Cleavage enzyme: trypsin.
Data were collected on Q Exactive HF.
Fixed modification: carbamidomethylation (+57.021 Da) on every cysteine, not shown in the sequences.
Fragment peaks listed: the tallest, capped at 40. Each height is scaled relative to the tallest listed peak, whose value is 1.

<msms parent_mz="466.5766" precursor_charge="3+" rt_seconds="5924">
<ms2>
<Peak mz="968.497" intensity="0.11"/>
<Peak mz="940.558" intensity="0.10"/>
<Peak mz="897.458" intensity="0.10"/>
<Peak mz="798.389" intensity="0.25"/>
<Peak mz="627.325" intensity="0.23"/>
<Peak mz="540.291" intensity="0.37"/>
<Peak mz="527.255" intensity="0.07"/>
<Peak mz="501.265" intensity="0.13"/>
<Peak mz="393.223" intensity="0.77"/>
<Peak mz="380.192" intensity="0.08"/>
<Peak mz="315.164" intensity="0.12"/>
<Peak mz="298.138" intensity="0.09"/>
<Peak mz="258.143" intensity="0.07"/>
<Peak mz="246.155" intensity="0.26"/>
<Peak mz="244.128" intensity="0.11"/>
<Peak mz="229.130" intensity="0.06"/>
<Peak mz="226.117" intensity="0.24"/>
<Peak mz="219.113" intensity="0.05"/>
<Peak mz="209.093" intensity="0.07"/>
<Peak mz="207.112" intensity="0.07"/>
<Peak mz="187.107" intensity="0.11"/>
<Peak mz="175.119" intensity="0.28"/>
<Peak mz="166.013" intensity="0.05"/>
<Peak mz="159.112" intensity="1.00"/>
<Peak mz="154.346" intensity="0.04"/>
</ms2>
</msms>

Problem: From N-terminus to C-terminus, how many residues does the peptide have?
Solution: It contains 13 residues.

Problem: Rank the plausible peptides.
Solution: SVDKAVGNSFFAR, probability 0.99

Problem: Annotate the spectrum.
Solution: 159.112 (a2), 175.119 (y1), 187.107 (b2), 219.113 (internal-FA), 229.130 (y2-17), 244.128 (internal-DK), 246.155 (y2), 315.164 (internal-DKA), 393.223 (y3), 501.265 (b5), 540.291 (y4), 627.325 (y5), 798.389 (y7), 897.458 (y8), 968.497 (y9)

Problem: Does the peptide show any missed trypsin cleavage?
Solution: Yes, 1; the enzyme did not cut after K4.

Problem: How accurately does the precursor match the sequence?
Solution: The deviation from the calculated m/z of 466.5772 is -1.4 ppm.